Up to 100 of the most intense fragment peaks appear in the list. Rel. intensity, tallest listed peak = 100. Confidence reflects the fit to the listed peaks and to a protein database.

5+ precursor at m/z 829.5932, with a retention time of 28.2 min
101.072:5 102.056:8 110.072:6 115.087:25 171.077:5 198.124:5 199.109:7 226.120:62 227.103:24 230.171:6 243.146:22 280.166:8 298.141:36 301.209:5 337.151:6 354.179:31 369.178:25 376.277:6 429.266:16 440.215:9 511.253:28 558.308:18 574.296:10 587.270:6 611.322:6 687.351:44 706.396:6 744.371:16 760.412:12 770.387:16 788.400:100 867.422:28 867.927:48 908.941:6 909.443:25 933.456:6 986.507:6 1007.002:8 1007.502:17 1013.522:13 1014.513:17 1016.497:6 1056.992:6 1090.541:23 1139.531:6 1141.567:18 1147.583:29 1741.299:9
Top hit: [TMT6plex]-AQEETPQQPEAAAAVTT[Phospho]PVT[Phospho]PAGHSHPETNSNEK[TMT6plex] via the M+1 peak (moderate); alternatively [TMT6plex]-AQEETPQQPEAAAAVT[Phospho]TPVT[Phospho]PAGHSHPETNSNEK[TMT6plex] via the M+1 peak (very weak)
The site of the modification is ambiguous.
From protein: Band 4.1-like protein 1 (Epb41l1, Q9Z2H5); Protein positions: 14-47; Neutral mass: 4142.930 Da (M+1 peak)
Ion assignments (first sequence): y1 = 376.277 | y4 = 706.396 | y8 = 1147.583 | y8^2+ = 574.296 | y14^2+ = 867.422 | b1 = 301.209 | b2 = 429.266 | b3 = 558.308 | b4 = 687.351 | b5 = 788.400 | b7 = 1013.522 | b8 = 1141.567 | y15-98^2+ = 908.941 | y17-98^2+ = 1007.002 | b5-18 = 770.387 | internal-PAG = 226.120 | internal-PEA = 298.141 | internal-PQQ = 354.179 | internal-PEAA = 369.178 | internal-PEAAA = 440.215 | internal-PEAAAA = 511.253 | internal-PAGHSH = 587.270 | imm. Q = 101.072 | imm. E = 102.056 | imm. H = 110.072 | intact tag = 230.171 | y14^2+ iso1 = 867.927 | y15-98^2+ iso1 = 909.443 | y17-98^2+ iso1 = 1007.502

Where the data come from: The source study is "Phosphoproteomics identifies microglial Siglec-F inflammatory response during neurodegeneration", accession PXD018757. Material from Mus musculus was analysed. Sample details: method: TMT labelled, phosphopeptide enrichment, LC-MS/MS. Peptides were generated by digestion with trypsin. Fragmented using HCD.